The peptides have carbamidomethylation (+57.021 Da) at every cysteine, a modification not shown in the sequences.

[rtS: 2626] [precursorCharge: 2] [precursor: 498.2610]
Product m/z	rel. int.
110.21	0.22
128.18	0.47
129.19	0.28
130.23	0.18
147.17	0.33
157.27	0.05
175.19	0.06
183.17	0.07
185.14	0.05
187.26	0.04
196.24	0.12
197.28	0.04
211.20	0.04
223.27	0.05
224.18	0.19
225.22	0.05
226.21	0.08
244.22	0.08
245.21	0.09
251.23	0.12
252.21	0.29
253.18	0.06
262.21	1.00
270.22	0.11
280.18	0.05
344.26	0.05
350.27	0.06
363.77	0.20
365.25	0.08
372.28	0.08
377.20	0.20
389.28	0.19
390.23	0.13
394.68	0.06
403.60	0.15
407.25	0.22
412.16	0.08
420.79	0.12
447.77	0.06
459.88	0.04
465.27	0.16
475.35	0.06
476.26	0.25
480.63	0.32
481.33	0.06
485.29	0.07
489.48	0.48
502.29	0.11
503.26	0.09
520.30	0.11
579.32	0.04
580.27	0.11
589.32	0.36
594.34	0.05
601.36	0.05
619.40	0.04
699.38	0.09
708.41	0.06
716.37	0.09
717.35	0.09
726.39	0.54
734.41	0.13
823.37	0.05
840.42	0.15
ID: [Acetyl]-LNHLVDDK
P(correct): 60%
Also possible: nothing close
Peak identities: {"262.21": "y2", "726.39": "y6", "489.48": "precursor-H2O++", "128.18": "a1", "589.32": "y5", "147.17": "y1", "252.21": "b2-H2O", "476.26": "y4", "110.21": "imm. H", "407.25": "b3", "377.20": "y3", "363.77": "y6++", "389.28": "b3-H2O", "840.42": "y7", "734.41": "b6", "420.79": "y7++", "270.22": "b2", "520.30": "b4", "502.29": "b4-H2O", "717.35": "b6-NH3", "245.21": "y2-NH3", "716.37": "b6-H2O", "244.22": "y2-H2O", "708.41": "y6-H2O", "823.37": "y7-NH3", "601.36": "b5-H2O", "619.40": "b5"}

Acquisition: Recorded for this sample: organism: Salmonella enterica serovar Typhimurium; material: cells; medium: M9CA medium with glucose. Peptides were generated by digestion with trypsin. The peptides were measured on Orbitrap Fusion Lumos. Fragment m/z values are accurate only to about 0.5.